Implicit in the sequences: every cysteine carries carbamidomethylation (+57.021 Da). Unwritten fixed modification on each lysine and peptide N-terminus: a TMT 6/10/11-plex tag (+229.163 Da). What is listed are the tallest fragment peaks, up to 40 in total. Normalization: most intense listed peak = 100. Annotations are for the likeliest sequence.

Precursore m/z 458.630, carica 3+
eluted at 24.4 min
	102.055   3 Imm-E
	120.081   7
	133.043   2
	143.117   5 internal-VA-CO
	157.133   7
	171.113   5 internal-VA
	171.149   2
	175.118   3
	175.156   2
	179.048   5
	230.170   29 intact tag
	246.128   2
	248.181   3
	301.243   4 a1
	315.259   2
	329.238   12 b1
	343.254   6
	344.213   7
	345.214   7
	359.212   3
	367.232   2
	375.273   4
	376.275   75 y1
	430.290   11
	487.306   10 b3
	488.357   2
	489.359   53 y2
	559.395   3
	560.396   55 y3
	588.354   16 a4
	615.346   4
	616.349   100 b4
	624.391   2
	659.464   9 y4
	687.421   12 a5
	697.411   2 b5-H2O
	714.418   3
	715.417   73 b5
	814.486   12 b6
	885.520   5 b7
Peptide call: VTGEVVALK, probability 0.99
PTMs: only the fixed ones
Formula: C57[13C]8H114N12[15N]2O17
Calculated monoisotopic mass: 1372.8695 Da
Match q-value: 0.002
Protein match: Cyclin-dependent kinase 2 (CDK2, A0A8V1A1Y7)
Location: 25-33
Precursor neutral mass: 1372.868 Da
Order not fixed by the main ion series: T2-G3

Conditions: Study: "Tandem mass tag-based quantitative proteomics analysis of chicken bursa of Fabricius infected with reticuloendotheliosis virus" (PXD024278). The material is from Gallus gallus. The peptides result from digestion with trypsin. Acquisition: HCD on Q Exactive Plus.